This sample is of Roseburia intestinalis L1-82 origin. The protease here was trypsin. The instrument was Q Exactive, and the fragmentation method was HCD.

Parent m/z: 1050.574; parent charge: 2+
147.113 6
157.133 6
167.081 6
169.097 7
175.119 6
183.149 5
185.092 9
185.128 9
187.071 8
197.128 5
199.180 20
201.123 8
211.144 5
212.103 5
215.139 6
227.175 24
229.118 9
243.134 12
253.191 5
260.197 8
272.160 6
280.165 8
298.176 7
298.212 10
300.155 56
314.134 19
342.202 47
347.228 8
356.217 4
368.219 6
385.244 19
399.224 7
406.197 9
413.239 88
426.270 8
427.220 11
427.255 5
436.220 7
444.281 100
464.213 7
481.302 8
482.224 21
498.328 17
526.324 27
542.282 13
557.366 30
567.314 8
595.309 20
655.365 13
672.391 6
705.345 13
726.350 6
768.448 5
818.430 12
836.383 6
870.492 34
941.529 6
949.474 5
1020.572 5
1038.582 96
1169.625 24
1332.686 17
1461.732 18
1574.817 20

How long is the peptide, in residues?
Length: 19 residues.

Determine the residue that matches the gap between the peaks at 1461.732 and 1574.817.
Delta = 113.085; match: leucine or isoleucine (L/I) (residue mass 113.084).

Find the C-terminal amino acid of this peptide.
It is lysine (K).

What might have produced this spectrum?
LLDAIIEYMPAPTDIPSIK
Estimated confidence: 0.99

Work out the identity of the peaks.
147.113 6 y1
157.133 6 int. AI-CO
167.081 6 int. PS-H2O
169.097 7 int. PA
175.119 6 none
183.149 5 int. IP-CO
185.092 9 int. PS
185.128 9 int. AI
187.071 8 int. DA
197.128 5 none
199.180 20 a2
201.123 8 int. SI
211.144 5 int. IP
212.103 5 none
215.139 6 int. IE-CO
227.175 24 b2
229.118 9 int. LD
243.134 12 int. IE
253.191 5 none
260.197 8 y2
272.160 6 none
280.165 8 int. IPS-H2O
298.176 7 int. IPS
298.212 10 int. AII
300.155 56 int. LDA
314.134 19 int. PTD
342.202 47 b3
347.228 8 y3
356.217 4 int. IIE
368.219 6 none
385.244 19 a4
399.224 7 none
406.197 9 int. IEY
413.239 88 b4
426.270 8 y4-H2O
427.220 11 int. PTDI
427.255 5 y4-NH3
436.220 7 none
444.281 100 y4
464.213 7 none
481.302 8 none
482.224 21 int. PAPTD
498.328 17 a5
526.324 27 b5
542.282 13 none
557.366 30 y5
567.314 8 none
595.309 20 int. PAPTDI
655.365 13 y6-NH3
672.391 6 y6
705.345 13 none
726.350 6 none
768.448 5 b7
818.430 12 none
836.383 6 none
870.492 34 y8
941.529 6 y9
949.474 5 none
1020.572 5 y10-H2O
1038.582 96 y10
1169.625 24 y11
1332.686 17 y12
1461.732 18 y13
1574.817 20 y14

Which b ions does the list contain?
b2, b3, b4, b5 and b7.

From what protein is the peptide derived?
Elongation factor G (fusA_2, A0AAQ2UI20), residues 283 to 301; it is shared, with other genes numbering 1.

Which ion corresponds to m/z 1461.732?
m/z: 1461.732 | Ion: y13 | Description: the last 13 residues (EYMPAPTDIPSIK), charge 1+

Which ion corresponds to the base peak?
Identity of m/z 444.281: y4 - the last 4 residues (PSIK), charge 1+.